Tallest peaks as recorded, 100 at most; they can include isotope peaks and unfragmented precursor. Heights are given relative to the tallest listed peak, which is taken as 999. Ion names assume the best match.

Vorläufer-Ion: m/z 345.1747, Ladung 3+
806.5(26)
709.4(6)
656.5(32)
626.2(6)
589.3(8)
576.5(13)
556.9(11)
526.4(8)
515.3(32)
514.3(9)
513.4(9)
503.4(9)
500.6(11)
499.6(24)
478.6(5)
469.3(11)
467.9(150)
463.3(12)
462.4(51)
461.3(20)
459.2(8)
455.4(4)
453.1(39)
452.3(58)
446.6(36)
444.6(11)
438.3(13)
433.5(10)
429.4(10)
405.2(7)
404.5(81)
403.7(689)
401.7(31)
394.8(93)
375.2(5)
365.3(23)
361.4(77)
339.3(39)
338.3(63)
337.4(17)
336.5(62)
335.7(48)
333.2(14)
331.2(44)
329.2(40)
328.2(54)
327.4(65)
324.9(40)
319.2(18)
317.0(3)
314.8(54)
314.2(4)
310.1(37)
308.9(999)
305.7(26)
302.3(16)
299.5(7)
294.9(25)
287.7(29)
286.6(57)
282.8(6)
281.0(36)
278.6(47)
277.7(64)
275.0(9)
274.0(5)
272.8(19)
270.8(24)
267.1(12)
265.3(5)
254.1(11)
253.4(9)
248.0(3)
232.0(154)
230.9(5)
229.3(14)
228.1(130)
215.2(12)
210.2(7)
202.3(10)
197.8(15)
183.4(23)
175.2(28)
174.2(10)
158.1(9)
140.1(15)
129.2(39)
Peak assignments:
y1 +R	175.2
y7	806.5
y7++	403.7
y8++ +K	467.9
b2 +VK	228.1
b5++ +PSC[Carbamidomethyl]	286.6
b7++ +TE	401.7
y7-H2O++	394.8
y2 or y4++	232.0
Ranked matches: {"VKPSC[Carbamidomethyl]TEGR": 0.99}
Molecular formula: C41H72N14O15S; Calculated monoisotopic mass: 1032.5022 Da; Precursor mass error: +0.0 ppm; Share of listed intensity explained: 33%; Backbone bonds with an ion: 5 of 8; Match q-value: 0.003; Measured neutral mass: 1032.502 Da; Order not fixed by the main ion series: P3-C5, T6-E7

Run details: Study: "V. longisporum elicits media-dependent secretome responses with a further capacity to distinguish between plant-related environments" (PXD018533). Organism of origin: Verticillium longisporum. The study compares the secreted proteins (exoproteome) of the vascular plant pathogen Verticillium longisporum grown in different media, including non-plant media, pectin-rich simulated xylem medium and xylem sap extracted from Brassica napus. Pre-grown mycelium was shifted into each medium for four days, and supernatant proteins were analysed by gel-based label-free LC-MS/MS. Recorded for this sample: strain: Vl43; material: culture supernatant (exoproteome); medium: simulated xylem medium; time: 4 days in test medium after 4 days pre-culture. Digestion of the proteins employed trypsin. The instrument was LTQ Orbitrap Velos, and the fragmentation method was CID. Fragment tolerance: 0.5 m/z.